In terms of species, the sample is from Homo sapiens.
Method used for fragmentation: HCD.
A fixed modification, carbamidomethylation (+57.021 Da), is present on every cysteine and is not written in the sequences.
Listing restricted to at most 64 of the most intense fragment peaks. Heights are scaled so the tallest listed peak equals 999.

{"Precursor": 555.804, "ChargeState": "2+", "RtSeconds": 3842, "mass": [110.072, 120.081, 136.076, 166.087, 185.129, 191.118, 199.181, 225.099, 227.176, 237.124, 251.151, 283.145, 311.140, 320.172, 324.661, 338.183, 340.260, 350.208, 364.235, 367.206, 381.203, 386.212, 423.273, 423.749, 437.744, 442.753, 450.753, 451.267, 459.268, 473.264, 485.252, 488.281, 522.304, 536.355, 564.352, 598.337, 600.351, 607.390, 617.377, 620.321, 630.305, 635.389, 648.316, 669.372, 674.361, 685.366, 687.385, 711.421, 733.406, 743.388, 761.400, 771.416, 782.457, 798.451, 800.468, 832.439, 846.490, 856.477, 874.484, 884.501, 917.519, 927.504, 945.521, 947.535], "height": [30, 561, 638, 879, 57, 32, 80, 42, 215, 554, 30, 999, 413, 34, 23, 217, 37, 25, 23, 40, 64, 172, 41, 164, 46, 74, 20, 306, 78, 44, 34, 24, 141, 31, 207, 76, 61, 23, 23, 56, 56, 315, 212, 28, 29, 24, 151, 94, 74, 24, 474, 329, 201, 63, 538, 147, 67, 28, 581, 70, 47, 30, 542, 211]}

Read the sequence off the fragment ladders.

Precursor at m/z 555.804 and 2+, hence neutral mass 1109.593 Da.

Beginning at water plus a proton (19.018), read the y ions from the C-terminus:
y1 166.087: +147.069 = F
y2 237.124: +71.037 = A
y3 350.208: +113.084 = L/I
y5 600.351: +250.143 = maybe H + L/I; order not shown
y6 687.385: +87.034 = S
y7 800.468: +113.083 = L/I
y8 947.535: +147.067 = F
Going from the last y ion to the whole peptide (MH+): 163.07 = Y

Starting from a proton (1.007), the b series reads from the N-terminus:
b2 311.140: +310.133 = maybe F + Y; order not shown
b? 648.316: +337.176 = a stretch of undetermined residues
b? 761.400: +113.084 = L/I
b? 874.484: +113.084 = L/I
b? 945.521: +71.037 = A
Last b ion to MH+ minus water: 147.07 = F

From b 648.316, y 600.351 and the neutral mass: 137.06 = H

This spectrum was matched to YFISHILAF, which has a computed mass of 1109.591 Da. The steps do not tell L from I, so the letters chosen there are not shown by the ladders.

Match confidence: confident
Peaks accounted for:
H immonium 110.072
F immonium 120.081
Y immonium 136.076
y1 166.087
int LA 185.129
int IL-CO 199.181
int SH 225.099
int IL 227.176
y2 237.124
int HI 251.151
a2 283.145
b2 311.140
int ISH-H2O 320.172
b5++ 324.661
int ISH 338.183
y3 350.208
int HIL 364.235
b6++ 381.203
b7++ 437.744
int ISHI 451.267
b8++ 473.264
int FISH 485.252
y5 600.351
a5 620.321
b5-H2O 630.305
b5 648.316
y6-H2O 669.372
y6 687.385
a6 733.406
b6-H2O 743.388
b6 761.400
y7-H2O 782.457
y7 800.468
a7 846.490
b7-H2O 856.477
b7 874.484
b8-H2O 927.504
b8 945.521
y8 947.535